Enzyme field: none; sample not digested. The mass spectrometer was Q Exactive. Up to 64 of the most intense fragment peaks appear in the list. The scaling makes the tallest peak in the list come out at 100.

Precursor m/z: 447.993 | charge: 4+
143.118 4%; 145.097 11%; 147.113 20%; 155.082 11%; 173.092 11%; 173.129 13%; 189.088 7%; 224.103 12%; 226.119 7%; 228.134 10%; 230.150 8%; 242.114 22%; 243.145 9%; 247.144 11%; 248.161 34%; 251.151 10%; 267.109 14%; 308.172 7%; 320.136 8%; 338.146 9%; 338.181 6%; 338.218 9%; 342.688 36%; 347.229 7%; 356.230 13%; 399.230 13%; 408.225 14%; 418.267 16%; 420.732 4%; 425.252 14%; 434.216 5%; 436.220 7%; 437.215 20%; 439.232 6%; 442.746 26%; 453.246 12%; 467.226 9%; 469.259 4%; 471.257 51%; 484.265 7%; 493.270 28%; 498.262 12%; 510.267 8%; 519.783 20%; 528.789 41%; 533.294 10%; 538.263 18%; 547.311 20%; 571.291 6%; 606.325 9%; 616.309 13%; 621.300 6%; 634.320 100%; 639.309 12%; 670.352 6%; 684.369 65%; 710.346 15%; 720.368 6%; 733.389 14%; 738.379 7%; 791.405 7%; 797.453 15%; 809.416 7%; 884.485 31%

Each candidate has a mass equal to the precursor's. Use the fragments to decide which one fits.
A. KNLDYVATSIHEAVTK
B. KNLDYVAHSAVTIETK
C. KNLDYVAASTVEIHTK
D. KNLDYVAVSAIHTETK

Select A (KNLDYVATSIHEAVTK). Matched fragment ions of the b and y series: 18 for A, 9 for B, 9 for C and 9 for D.

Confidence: very high
Identified fragments:
b5: 634.320
y6: 684.369
b4: 471.257
y10^2+: 528.789
y6^2+: 342.688
y2: 248.161
y8: 884.485
y9^2+: 493.270
y8^2+: 442.746
y5: 547.311
y10-H2O^2+: 519.783
y1: 147.113
int. HEAV: 437.215
y4: 418.267
y7: 797.453
b6: 733.389
int. HE: 267.109
b3: 356.230
y7^2+: 399.230
b5-H2O: 616.309
int. AT-CO: 145.097
int. AT: 173.092
int. AT-H2O: 155.082
int. IH: 251.151
int. NL: 228.134
a5: 606.325
int. HEA: 338.146
b3-H2O: 338.218
b2: 243.145
int. SIHE: 467.226
int. HEA-H2O: 320.136
y2-H2O: 230.150
b2-NH3: 226.119
y9-H2O^2+: 484.265
y3: 347.229
int. TS: 189.088
int. TSIH: 439.232
int. SIH: 338.181